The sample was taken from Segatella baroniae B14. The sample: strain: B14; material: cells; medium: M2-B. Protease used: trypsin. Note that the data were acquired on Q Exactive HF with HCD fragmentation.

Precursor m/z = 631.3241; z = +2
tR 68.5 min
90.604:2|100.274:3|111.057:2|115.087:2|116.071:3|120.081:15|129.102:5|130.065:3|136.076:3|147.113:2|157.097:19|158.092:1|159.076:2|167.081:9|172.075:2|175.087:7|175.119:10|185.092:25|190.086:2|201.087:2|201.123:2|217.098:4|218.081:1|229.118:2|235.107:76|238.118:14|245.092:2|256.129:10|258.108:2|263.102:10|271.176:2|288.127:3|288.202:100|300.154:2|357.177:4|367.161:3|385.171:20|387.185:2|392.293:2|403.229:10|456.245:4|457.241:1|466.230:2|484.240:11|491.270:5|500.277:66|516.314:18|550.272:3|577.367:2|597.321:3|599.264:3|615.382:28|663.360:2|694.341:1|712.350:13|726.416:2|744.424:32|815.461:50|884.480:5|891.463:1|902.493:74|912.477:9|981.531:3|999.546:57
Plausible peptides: {"DFPSAEVIDLR": 0.99}
Mass error: -1.1 ppm | Explained intensity: 88% | Bonds covered: 9 of 10 | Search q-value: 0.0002 | Precursor neutral mass: 1260.634 Da | Residues whose order the peaks leave open: D1-F2
Peak identities:
175.119  y1
288.202  y2
403.229  y3
516.314  y4
615.382  y5
744.424  y6
815.461  y7
902.493  y8
999.546  y9
500.277  y9^2
263.102  b2
158.092  y1-NH3
271.176  y2-NH3
726.416  y6-H2O
884.480  y8-H2O
981.531  y9-H2O
491.270  y9-H2O^2
245.092  b2-H2O
235.107  a2
157.097  PS-CO internal
159.076  SA internal
167.081  PS-H2O internal
185.092  PS internal
201.087  AE internal
201.123  EV-CO internal
229.118  EV internal
238.118  PSA-H2O internal
256.129  PSA internal
300.154  AEV internal
385.171  PSAE internal
387.185  SAEV internal
484.240  PSAEV internal
597.321  PSAEVI internal
120.081  imm(F)
Likely interfering peptide: AADLDILGGNFR (2+, m/z 631.33): b3 258.108, y5 550.272, y6 663.360, y8 891.463